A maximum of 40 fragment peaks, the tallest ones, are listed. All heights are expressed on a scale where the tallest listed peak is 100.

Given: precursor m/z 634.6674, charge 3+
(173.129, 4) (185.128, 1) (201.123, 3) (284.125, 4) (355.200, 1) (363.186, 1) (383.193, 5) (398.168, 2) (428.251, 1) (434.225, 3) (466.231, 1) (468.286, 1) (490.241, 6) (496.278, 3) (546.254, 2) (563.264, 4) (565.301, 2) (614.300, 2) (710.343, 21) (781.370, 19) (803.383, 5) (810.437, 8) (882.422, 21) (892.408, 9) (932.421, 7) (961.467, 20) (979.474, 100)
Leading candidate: TVLNPGEVLPTAFEASEK (99%)
PTMs: none | Chemical formula: C85H136N20O29 | Mass error: +1.1 ppm | Species: Homo sapiens | Measured neutral mass: 1900.980 Da | Peptide ends: one end was not made by the enzyme | Order not fixed by the main ion series: T1-V2, L3-N4, P5-V8, S16-K18
Marked peaks:
979.47	y9
710.34	y6
882.42	y8
961.47	y9-18
781.37	y7
810.44	b8
490.24	y9^2
383.19	internal-PGEV
284.13	internal-PGE
173.13	a2
563.26	y5
434.23	y4
496.28	internal-PGEVL
201.12	b2
565.30	b6-17
546.25	internal-PTAFE
398.17	internal-NPGE
428.25	b4
363.19	y3

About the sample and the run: In terms of species, the sample is from Homo sapiens. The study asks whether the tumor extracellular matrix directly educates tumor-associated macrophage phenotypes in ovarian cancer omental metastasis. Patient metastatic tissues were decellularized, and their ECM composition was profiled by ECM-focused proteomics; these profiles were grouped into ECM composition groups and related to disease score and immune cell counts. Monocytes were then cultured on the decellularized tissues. Recorded for this sample: clinical group: ovarian cancer metastasis; extract: ECM enrichment, urea solubilization, trypsin digest. The peptides result from digestion with trypsin. Mass spectrometer used: Q Exactive.